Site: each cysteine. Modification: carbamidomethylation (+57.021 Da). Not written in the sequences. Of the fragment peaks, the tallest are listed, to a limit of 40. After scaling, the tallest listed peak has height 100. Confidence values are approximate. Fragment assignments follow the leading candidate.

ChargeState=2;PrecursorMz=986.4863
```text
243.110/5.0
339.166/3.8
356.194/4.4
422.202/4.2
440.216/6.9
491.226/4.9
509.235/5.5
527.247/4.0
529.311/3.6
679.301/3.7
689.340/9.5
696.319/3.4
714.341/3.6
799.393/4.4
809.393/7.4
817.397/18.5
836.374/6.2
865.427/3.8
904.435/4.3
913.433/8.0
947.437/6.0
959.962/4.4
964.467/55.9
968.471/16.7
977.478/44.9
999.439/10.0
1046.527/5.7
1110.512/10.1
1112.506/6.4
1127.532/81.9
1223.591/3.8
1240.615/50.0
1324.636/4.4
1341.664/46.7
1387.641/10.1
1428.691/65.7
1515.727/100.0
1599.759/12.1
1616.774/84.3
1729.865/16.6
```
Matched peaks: y4 = 529.311; y5 = 689.340; y6 = 817.397; y7 = 964.467; y8 = 1127.532; y9 = 1240.615; y10 = 1341.664; y11 = 1428.691; y12 = 1515.727; y13 = 1616.774; y14 = 1729.865; y14++ = 865.427; b2 = 243.110; b3 = 356.194; b13 = 1599.759; b15++ = 913.433; y6-H2O = 799.393; y7-NH3 = 947.437; y8-NH3 = 1110.512; y9-NH3 = 1223.591; y10-NH3 = 1324.636; b3-NH3 = 339.166; b4-NH3 = 440.216; b5-NH3 = 527.247; b7-H2O = 714.341; b15-H2O++ = 904.435; precursor-H2O++ = 977.478
Sequence: QNLTSSTLYFQCRPEK - firm, 99%
Precursor error: +3.1 ppm
Backbone bonds with an ion: 13 of 15
Protein match: SAG-related sequence SRS48K (TGRH88_038640, A0A7J6JZ04)
Location: 137-152
Taxon: Toxoplasma gondii

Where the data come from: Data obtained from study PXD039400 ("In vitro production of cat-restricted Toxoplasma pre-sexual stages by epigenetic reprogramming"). The study's record names Homo sapiens and Toxoplasma gondii RH. Conditions of this sample: strain: RH AP2XII-1 mAID / AP2XI-2 mAID; material: infected human foreskin fibroblast cells; genotype: AP2XII-1 and AP2XI-2 conditional double knockdown (auxin-inducible degron); treatment: indole-3-acetic acid (AP2 depletion); time: 48 h; medium: DMEM with 10% fetal bovine serum. The peptides come from proteins digested with trypsin. Source instrument: Q Exactive HF.